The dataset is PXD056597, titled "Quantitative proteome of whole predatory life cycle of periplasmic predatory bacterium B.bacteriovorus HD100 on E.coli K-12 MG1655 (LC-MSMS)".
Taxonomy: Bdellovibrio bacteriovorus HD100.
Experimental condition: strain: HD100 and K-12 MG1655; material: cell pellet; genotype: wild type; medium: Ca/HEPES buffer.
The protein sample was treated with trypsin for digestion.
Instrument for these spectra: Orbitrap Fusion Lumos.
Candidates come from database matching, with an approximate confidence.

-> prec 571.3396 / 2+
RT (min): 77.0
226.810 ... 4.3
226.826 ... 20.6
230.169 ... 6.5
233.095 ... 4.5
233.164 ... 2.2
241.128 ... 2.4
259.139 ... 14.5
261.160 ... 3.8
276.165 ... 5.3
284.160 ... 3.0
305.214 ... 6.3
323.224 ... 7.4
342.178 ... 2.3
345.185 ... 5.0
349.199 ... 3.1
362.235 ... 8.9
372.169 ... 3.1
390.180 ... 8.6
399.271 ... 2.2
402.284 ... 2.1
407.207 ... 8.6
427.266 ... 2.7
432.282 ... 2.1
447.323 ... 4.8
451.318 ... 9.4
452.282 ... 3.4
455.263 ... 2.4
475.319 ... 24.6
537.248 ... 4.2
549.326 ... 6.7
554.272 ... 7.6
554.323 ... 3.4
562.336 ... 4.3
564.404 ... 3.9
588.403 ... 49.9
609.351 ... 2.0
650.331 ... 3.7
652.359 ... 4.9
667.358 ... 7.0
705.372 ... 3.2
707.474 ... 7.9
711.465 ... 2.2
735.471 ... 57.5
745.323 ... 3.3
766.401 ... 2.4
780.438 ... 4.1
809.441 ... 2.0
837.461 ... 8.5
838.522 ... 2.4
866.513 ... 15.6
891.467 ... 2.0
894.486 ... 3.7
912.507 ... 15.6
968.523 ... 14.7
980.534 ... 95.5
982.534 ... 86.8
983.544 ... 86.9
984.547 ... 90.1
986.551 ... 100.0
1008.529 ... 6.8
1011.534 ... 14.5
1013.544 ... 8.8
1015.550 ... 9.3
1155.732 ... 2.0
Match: [+304.2071]-GLLFMTR - very high
Mods: a TMTpro tag on the N-terminus
Error: -0.3 ppm
Matched intensity: 27%
Protein match: Oxidoreductase (Bd1317, Q6MNE1)
Species: Bdellovibrio bacteriovorus
Observed mass: 1140.665 Da
Residues whose order the peaks leave open: T6-R7
Ions assigned:
m/z 276.165: y2
m/z 407.207: y3
m/z 554.272: y4
m/z 667.358: y5
m/z 780.438: y6
m/z 362.235: b1
m/z 475.319: b2
m/z 588.403: b3
m/z 735.471: b4
m/z 866.513: b5
m/z 259.139: y2-NH3
m/z 390.180: y3-NH3
m/z 537.248: y4-NH3
m/z 650.331: y5-NH3
m/z 447.323: a2
m/z 707.474: a4
m/z 838.522: a5
m/z 562.336: p-H2O++
m/z 305.214: tag ion